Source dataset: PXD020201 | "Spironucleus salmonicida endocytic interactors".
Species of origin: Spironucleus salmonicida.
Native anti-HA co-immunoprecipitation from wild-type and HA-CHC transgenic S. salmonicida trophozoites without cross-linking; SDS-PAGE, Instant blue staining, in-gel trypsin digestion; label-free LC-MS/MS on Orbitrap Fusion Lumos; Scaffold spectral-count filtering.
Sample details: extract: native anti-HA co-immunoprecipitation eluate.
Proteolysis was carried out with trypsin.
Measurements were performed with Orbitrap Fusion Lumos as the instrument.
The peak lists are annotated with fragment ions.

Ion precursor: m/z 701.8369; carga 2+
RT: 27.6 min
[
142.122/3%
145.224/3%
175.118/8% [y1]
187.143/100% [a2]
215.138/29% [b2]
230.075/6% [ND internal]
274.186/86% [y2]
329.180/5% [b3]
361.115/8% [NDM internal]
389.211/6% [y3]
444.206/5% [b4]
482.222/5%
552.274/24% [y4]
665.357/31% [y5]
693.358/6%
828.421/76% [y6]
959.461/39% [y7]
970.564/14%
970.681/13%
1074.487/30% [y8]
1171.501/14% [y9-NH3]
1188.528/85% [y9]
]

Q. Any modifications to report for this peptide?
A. Negative.

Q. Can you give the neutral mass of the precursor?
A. 1401.659 Da, the result of (m/z minus 1.00728) times 2.

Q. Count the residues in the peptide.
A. The peptide is 11 residues long.

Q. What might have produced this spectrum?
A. TLNDMYIYDVR [99%]

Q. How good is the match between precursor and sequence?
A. Expected m/z 701.8372; deviation -0.4 ppm.

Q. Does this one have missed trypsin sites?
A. No, none.

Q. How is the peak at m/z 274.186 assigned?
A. The signal at m/z 274.186 is annotated y2: the last 2 residues (VR), charge 1+.